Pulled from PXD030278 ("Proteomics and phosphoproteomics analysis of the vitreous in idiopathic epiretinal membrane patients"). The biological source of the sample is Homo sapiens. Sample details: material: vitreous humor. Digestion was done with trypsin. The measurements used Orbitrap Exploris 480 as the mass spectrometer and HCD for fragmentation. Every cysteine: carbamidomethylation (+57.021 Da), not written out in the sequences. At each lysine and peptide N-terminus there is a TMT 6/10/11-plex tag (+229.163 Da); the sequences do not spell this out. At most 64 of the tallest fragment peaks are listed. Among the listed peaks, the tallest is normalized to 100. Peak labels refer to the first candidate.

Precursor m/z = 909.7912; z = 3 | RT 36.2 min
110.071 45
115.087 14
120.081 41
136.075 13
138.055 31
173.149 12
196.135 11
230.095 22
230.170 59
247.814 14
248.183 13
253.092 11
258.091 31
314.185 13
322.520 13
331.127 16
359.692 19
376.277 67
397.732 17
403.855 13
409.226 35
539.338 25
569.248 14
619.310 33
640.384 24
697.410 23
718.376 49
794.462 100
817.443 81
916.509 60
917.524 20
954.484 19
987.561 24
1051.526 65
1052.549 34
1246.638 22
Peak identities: 794.462 = y5; 817.443 = b5; 376.277 = y1; 1051.526 = y7; 916.509 = b6; 230.170 = cleaved tag; 718.376 = b4; 120.081 = imm. F; 619.310 = b3; 258.091 = internal PC; 539.338 = y2; 987.561 = b7; 640.384 = y3; 697.410 = y4; 1246.638 = b10; 230.095 = internal PC-CO; 954.484 = y6; 397.732 = y5++; 331.127 = internal AGSD; 136.075 = imm. Y
Hits:
1) TQCVVVAGSDAFPDPCPGTYK: 0.99
Molecular formula: C114[13C]8H189N27[15N]2O37S2
Theoretical neutral mass: 2726.3450 Da
Mass error: +2.5 ppm
Backbone bonds with an ion: 13 of 20
Source protein: Adhesion G protein-coupled receptor L1 (ADGRL1, O94910)
Protein's organism: Homo sapiens
Order taken from the database: T1-C3, G8-D10, A11-D14